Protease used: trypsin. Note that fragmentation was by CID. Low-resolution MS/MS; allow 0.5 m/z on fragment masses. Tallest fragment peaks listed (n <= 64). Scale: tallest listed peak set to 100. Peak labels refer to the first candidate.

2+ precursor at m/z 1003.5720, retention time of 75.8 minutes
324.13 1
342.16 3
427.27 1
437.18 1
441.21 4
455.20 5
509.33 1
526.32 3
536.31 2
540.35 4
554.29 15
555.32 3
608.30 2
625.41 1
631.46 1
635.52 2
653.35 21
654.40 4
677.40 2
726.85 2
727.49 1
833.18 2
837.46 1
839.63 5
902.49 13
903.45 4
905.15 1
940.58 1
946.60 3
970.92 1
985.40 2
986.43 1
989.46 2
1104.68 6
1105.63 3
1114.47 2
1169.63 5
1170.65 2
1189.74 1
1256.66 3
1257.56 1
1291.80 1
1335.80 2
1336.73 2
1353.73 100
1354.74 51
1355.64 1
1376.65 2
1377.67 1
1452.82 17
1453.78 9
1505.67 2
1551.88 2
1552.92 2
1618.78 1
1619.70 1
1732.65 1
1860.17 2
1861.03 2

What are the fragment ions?
y(8)+ = 902.49, y(11)+ +PAV = 1169.63, y(12)+ +S = 1256.66, y(13)+ +P = 1353.73, y(14)+ +V = 1452.82, y(14)++ = 726.85, b(3)+ +EIV = 342.16, b(4)+ +L = 455.20, b(5)+ +V = 554.29, b(6)+ +V = 653.35, b(11)+ = 1104.68, y(13)-H2O+ = 1335.80, b(5)-H2O+ = 536.31, a(5)+ = 526.32, b(5)+ isotope = 555.32, b(6)+ isotope = 654.40, y(8)+ isotope = 903.45, b(11)+ isotope = 1105.63, y(11)+ isotope = 1170.65, y(12)+ isotope = 1257.56, y(13)+ isotope = 1354.74, y(14)+ isotope = 1453.78

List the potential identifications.
EIVLVVPSPAVPLDTDTIK
Reliability: 0.99